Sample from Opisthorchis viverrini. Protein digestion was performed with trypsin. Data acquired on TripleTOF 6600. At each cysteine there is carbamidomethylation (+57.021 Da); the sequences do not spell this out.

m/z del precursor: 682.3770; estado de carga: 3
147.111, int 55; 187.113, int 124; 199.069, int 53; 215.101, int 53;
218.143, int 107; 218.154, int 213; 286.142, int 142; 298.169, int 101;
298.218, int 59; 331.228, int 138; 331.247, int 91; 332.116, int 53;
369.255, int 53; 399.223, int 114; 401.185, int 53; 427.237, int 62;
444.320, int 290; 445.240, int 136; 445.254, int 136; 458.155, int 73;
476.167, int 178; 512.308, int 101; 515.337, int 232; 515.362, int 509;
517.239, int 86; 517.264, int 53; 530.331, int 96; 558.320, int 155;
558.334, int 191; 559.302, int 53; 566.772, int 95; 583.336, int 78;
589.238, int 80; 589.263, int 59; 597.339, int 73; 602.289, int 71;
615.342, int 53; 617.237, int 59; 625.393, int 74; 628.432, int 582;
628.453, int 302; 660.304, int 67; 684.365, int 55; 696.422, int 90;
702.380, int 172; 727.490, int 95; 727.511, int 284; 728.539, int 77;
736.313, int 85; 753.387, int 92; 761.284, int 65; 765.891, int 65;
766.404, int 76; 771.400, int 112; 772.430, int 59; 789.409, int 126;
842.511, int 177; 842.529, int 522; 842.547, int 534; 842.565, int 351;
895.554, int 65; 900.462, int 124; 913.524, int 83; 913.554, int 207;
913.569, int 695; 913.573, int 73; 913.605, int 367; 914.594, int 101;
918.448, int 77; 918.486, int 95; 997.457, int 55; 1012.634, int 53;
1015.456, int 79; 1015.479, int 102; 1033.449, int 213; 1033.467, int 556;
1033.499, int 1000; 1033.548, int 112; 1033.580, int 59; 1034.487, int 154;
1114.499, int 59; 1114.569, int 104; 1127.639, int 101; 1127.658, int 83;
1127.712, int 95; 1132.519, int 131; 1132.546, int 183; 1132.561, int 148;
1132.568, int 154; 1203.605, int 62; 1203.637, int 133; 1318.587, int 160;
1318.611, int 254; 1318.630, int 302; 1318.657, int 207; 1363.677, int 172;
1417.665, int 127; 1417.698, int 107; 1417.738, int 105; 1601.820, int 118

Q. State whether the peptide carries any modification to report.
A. No, nothing to report.

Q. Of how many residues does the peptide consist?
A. Its length is 20 residues.

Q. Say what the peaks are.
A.
y1: 147.111
y2: 218.154
y3: 331.228
y4: 444.320
y5: 515.362
y6: 628.432
y7: 727.511
y8: 842.529
y9: 913.573
y10: 1012.634
y11: 1127.658
b4: 445.240
b5: 558.334
b6: 615.342
b7: 702.380
b8: 789.409
b9: 918.448
b10: 1033.499
b11: 1132.546
b12: 1203.605
b13: 1318.611
b14: 1417.698
b16: 1601.820
y9-H2O: 895.554
b4-H2O: 427.237
b6-H2O: 597.339
b7-H2O: 684.365
b8-H2O: 771.400
b9-H2O: 900.462
b10-H2O: 1015.479
a5: 530.331
ADVL internal: 399.223

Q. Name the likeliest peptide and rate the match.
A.
1. SPIFLGSSEDVADVLALIAK	probable, 95%